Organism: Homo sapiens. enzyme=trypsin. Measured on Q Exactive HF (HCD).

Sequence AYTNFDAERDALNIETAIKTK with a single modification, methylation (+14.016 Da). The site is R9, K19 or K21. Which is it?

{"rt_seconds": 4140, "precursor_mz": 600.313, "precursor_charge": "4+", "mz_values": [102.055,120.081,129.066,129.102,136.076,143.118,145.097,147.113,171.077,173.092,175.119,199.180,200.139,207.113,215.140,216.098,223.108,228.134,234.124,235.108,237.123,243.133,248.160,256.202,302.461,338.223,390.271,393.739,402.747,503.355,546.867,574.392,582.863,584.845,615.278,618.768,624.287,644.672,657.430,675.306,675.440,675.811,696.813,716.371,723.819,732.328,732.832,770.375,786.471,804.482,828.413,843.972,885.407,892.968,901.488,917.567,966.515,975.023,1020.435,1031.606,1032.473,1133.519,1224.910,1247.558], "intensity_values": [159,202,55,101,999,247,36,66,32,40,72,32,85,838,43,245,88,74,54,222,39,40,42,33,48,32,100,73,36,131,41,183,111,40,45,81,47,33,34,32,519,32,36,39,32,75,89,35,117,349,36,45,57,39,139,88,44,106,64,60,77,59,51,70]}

K19 fits y1 at 147.113 and y2 at 248.160; the alternative, K21, fails to. Checked against y5 at 574.392, y6 at 675.440 and y7 at 804.482: K19 fits, no fit for R9. The answer is K19, corresponding to AYTNFDAERDALNIETAIK(+14.02)TK.

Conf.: 90%
Matched peaks:
| m/z | ion |
|---|---|
| 136.076 | imm. Y |
| 207.113 | a2 |
| 675.440 | y6 |
| 804.482 | y7 |
| 216.098 | int TN |
| 235.108 | b2 |
| 120.081 | imm. F |
| 574.392 | y5 |
| 102.055 | imm. E |
| 901.488 | y16²⁺ |
| 503.355 | y4 |
| 786.471 | y7-H2O |
| 975.023 | y17²⁺ |
| 129.102 | y1-H2O |
| 390.271 | y3 |
| 732.832 | b13-H2O²⁺+i |
| 917.567 | y8 |
| 200.139 | int LN-CO |
| 618.768 | b11-H2O²⁺ |
| 732.328 | b13-H2O²⁺ |
| 228.134 | int LN |
| 393.739 | y7-H2O²⁺ |
| 147.113 | y1 |
| 1031.606 | y9 |
| 843.972 | y15²⁺ |
| 966.515 | y17-NH3²⁺ |
| 215.140 | int IE-CO |
| 248.160 | y2 |
| 243.133 | int IE |
| 173.092 | int TA |
| 892.968 | y16-NH3²⁺ |
| 145.097 | int TA-CO |
| 402.747 | y7²⁺ |
| 657.430 | y6-H2O |
| 256.202 | int IK(+14.02) |
| 675.306 | b12-H2O²⁺ |
| 675.811 | b12-H2O²⁺+i |
| 338.223 | y6²⁺ |